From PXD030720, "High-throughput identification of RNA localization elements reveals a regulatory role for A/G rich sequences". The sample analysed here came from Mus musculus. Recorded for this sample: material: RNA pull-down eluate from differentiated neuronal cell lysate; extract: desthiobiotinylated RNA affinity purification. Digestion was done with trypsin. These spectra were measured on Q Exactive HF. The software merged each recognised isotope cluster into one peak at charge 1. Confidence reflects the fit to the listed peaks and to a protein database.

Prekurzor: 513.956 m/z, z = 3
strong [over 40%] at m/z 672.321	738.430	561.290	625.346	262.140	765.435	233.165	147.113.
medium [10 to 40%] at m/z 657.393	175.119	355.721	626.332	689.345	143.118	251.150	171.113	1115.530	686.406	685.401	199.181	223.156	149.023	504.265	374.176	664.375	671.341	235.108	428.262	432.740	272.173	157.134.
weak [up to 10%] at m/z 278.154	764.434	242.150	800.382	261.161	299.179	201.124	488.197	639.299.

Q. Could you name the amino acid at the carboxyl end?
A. Lysine, i.e. K.

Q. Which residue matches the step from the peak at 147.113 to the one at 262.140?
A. Delta = 115.027; match: aspartate (D) (residue mass 115.027).

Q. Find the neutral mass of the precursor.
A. The expression (m/z − 1.00728) × 3 evaluates to 1538.846 Da.

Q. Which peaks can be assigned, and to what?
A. 143.118 [int. GL-CO], 147.113 [y1], 157.134 [a2], 171.113 [int. GL], 242.150 [int. LQ], 262.140 [y2], 504.265 [y4], 561.290 [y5], 625.346 [b6], 671.341 [y6-H2O], 672.321 [y6-NH3], 689.345 [y6], 738.430 [b7]

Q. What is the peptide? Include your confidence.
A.
  LAFHGVLLQGLEDK - very high, 99%

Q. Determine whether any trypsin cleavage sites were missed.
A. There are none.

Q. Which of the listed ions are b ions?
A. b6 and b7.